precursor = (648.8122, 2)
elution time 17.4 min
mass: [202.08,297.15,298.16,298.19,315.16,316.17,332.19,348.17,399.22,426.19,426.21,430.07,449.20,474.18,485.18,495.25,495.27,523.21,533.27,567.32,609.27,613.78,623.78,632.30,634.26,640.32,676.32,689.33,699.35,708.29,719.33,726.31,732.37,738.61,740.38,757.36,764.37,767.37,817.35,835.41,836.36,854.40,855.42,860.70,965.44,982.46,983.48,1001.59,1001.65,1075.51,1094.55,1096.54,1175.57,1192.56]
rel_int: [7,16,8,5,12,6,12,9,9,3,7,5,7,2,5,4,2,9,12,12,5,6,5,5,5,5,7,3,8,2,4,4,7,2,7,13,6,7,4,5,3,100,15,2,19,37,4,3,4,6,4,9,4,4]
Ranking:
1. NSIQPDFYANK (prob. 0.99)
Mods: none
Theoretical neutral mass: 1295.6146 Da
Mass error: -3.7 ppm
Explained intensity: 49%
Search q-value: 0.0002
Observed mass: 1295.610 Da
Residues the ladder does not order: N1-S2, D6-F7, A9-K11
Identified fragments: [(202.08, "b2"), (297.15, "b3-H2O"), (315.16, "b3"), (332.19, "y3"), (426.19, "b4-NH3"), (495.25, "y4"), (523.21, "internal-PDFY"), (757.36, "y6"), (854.40, "y7"), (965.44, "b8"), (982.46, "y8")]

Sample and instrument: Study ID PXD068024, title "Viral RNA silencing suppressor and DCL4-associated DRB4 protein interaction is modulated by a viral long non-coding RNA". Taxonomy: Nicotiana benthamiana. Conditions of this sample: material: leaf; treatment: TurboID-EYFP-p14 (bait); extract: streptavidin enrichment of biotinylated proteins; dose: 200 µM biotin; time: 40 h post-infiltration plus 6 h biotin; method: timsTOF Pro 2, DDA. Peptides were generated by digestion with trypsin.